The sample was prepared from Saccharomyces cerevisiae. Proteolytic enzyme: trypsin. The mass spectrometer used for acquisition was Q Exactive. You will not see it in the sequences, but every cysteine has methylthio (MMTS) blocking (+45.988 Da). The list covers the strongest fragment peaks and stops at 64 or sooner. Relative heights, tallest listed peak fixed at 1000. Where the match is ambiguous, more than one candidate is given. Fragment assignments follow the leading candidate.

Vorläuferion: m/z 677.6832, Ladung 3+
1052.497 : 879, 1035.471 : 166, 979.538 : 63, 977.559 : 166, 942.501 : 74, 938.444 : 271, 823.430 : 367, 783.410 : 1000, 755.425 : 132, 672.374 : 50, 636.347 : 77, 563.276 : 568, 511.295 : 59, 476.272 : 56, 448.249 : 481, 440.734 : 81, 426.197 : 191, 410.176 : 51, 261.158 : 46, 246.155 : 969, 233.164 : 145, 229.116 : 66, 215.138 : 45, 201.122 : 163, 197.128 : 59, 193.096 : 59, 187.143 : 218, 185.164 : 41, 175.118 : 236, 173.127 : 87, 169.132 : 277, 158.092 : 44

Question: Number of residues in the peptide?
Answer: Number of residues: 18.

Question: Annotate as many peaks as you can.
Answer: {"y1": 175.118, "y4": 448.249, "y5": 563.276, "y7": 823.430, "y8": 938.444, "y9": 1052.497, "b2": 261.158, "b4": 511.295, "b7": 783.410, "b8^2": 440.734, "b9": 979.538, "y1-NH3": 158.092, "y9-NH3": 1035.471, "a2": 233.164, "internal PV-CO": 169.132, "internal PV": 197.128, "internal ID-CO": 201.122, "internal ID": 229.116, "internal HSGQ": 410.176, "internal PVND": 426.197}

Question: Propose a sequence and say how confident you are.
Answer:
* FLIHSGQPVNDFIDTATR [0.99]